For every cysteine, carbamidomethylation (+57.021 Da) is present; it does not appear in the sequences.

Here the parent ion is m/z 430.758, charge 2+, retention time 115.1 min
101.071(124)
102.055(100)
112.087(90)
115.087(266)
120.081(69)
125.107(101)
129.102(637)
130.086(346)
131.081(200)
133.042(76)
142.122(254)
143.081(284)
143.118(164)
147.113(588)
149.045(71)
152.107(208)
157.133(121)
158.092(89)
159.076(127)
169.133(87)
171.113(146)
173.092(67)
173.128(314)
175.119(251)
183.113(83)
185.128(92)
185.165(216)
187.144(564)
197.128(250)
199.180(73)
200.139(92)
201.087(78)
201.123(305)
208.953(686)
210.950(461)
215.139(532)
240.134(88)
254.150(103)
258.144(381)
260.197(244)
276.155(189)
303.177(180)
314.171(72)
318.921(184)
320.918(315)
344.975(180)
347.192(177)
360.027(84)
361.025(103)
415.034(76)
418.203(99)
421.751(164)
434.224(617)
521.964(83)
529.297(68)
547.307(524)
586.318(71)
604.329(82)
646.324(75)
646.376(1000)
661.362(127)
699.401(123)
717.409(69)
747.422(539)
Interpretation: LTVISAEK [almost certain, 99%]
Modifications: none
Bond coverage: 7 of 7
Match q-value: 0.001
Organism: Brugia malayi
Precursor neutral mass: 859.501 Da
Stretches of unproven order: none
Fragment annotation: [(102.055, "immonium E"), (129.102, "y1-H2O"), (130.086, "y1-NH3"), (131.081, "SA-CO internal"), (147.113, "y1"), (159.076, "SA internal"), (173.092, "AE-CO internal"), (173.128, "TV-CO internal"), (183.113, "TV-H2O internal"), (187.144, "a2"), (197.128, "b2-H2O"), (201.087, "AE internal"), (201.123, "TV internal"), (215.139, "b2"), (258.144, "y2-H2O"), (276.155, "y2"), (347.192, "y3"), (421.751, "p-H2O++"), (434.224, "y4"), (529.297, "y5-H2O"), (547.307, "y5"), (646.376, "y6"), (747.422, "y7")]

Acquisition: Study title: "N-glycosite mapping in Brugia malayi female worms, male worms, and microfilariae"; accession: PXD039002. In terms of species, the sample is from Brugia malayi. Experimental condition: material: whole worms; time: adult male; treatment: PNGase F deglycosylation in 18O water; extract: total tryptic peptides (no enrichment). The protein sample was treated with trypsin for digestion. The experiment used Q Exactive as its mass spectrometer.